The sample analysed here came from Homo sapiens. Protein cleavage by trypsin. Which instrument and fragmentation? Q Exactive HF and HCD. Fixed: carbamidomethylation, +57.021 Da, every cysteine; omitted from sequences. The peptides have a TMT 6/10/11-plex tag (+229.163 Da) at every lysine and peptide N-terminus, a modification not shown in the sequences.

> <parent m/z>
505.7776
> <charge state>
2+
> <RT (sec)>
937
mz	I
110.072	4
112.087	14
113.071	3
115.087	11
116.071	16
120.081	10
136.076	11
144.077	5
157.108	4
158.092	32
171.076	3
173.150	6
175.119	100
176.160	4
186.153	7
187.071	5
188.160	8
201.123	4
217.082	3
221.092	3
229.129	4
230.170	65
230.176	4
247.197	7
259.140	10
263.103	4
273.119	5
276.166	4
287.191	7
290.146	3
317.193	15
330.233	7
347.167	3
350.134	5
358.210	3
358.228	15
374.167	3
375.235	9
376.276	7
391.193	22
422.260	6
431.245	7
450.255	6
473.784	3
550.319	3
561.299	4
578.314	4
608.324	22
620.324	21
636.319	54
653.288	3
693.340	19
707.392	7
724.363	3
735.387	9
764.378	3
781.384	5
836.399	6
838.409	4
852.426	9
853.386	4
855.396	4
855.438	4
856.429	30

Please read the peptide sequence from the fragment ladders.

The precursor at m/z 505.7776 with charge 2+ has a neutral mass of 1009.541 Da.

y fragments, read from the C-terminus, starting with one water and one proton (19.018):
y1 175.119: +156.101 = R
y2 276.166: +101.047 = T
y3 375.235: +99.069 = V
y? 561.299: +186.064 = a gap, perhaps W, or A + D, or E + G
y? 724.363: +163.064 = Y
What is left from the last y ion to MH+: 286.18 = G with the terminal +229.16

b series, N-terminal residue first, counted from a proton (1.007):
b1 287.191: +286.184 = G with the terminal +229.16
b2 450.255: +163.064 = Y
b? 636.319: +186.064 = a gap, perhaps W, or A + D, or E + G
b? 735.387: +99.068 = V
From the final b ion to the full peptide (MH+, water subtracted): 257.15 = a gap, perhaps R + T

That gives GY<gap 186.064>VTR; these steps do not settle the rest.

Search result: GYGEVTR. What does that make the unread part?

GE accounts for the 186.064 gap (calc. 186.064).
Whole peptide: calculated 1009.540 Da, measured 1009.541.

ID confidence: highly likely
Peak annotations:
175.119	y1 +R
276.166	y2 +T
375.235	y3 +V
561.299	y5 +GE
724.363	y6 +Y
287.191	b1 +G
450.255	b2 +Y
636.319	b4 +GE
735.387	b5 +V
157.108	y1-H2O
158.092	y1-NH3
259.140	y2-NH3
358.210	y3-NH3
422.260	a2
608.324	a4
707.392	a5
350.134	internal-YGE
112.087	immonium R-NH3
136.076	immonium Y
230.170	tag ion